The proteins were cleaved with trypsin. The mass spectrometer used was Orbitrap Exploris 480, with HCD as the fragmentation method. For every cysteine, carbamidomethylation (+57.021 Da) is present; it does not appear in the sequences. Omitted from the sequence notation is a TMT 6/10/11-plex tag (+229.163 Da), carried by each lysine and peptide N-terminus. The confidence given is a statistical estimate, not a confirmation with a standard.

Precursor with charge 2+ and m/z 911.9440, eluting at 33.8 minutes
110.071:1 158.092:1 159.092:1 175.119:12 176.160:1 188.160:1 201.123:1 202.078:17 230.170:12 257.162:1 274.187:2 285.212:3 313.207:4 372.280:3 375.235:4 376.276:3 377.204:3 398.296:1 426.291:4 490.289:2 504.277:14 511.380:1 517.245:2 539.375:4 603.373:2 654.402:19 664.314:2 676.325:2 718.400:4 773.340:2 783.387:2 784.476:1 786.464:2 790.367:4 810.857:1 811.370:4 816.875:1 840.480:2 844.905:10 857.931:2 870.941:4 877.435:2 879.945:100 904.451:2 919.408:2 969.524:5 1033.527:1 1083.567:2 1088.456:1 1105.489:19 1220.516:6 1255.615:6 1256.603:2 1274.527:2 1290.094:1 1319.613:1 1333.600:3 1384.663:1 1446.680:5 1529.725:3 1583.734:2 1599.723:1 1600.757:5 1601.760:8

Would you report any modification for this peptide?
Yes, oxidation on M1.

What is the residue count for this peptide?
Residue count: 13.

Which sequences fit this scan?
M[Oxidation]LLDWENGDETVR
Probability: 0.99
Also possible: nothing close

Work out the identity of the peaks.
175.119 y1, 274.187 y2, 375.235 y3, 504.277 y4, 676.325 y6, 790.367 y7, 919.408 y8, 1105.489 y9, 1220.516 y10, 1333.600 y11, 1446.680 y12, 377.204 b1, 490.289 b2, 603.373 b3, 718.400 b4, 1033.527 b6, 1319.613 b9, 158.092 y1-NH3, 257.162 y2-NH3, 773.340 y7-NH3, 1088.456 y9-NH3, 426.291 b2-CH4SO, 539.375 b3-CH4SO, 654.402 b4-CH4SO, 840.480 b5-CH4SO, 969.524 b6-CH4SO, 1083.567 b7-CH4SO, 1255.615 b9-CH4SO, 1384.663 b10-CH4SO, 879.945 prec-CH4SO++, 159.092 immonium W, 230.170 whole tag

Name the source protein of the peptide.
Arginine--tRNA ligase (argS, A0A411DKF6, Chryseobacterium indologenes), residues 231 to 243.

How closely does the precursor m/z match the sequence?
Using the theoretical m/z of 911.9458, one obtains an error of -2.0 ppm.